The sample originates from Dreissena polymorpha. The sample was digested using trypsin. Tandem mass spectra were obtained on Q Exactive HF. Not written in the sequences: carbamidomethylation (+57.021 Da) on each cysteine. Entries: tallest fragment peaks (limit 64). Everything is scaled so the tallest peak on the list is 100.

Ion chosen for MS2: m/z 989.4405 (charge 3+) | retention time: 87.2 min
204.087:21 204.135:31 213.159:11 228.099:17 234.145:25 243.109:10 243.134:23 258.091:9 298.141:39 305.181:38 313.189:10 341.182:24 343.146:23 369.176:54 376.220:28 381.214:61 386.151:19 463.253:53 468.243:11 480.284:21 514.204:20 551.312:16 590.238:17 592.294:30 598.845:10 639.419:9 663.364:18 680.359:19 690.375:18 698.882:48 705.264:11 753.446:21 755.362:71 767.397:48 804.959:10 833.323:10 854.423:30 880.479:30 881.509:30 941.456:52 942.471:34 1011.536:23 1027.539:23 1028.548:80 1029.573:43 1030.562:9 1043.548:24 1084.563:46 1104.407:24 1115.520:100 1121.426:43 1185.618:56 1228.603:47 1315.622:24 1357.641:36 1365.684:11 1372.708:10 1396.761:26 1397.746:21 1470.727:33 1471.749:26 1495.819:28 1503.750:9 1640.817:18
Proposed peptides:
* FGPCQDQSSNPMNNGFTGFISEAVFSK | very high
Elemental formula: C129H188N34O43S2; Calculated mass: 2965.3011 Da; Share of listed intensity explained: 30%; Bonds covered: 15 of 26; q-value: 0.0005; Taxon: Dreissena polymorpha; Order not fixed by the main ion series: F1-Q5, S8-N10, P11-N13, N14-F16, S26-K27
Identified fragments: y3 381.21; y11 1185.62; y4-NH3 463.25; y7 767.40; y10 1084.56; b10 1121.43; y8 880.48; y2 234.15; b10-NH3 1104.41; y9 1027.54; y4 480.28; internal-PMNNG 514.20; internal-PCQ 386.15; y6 680.36; b5 590.24; y5 551.31; b6 705.26; b7 833.32; y14 1503.75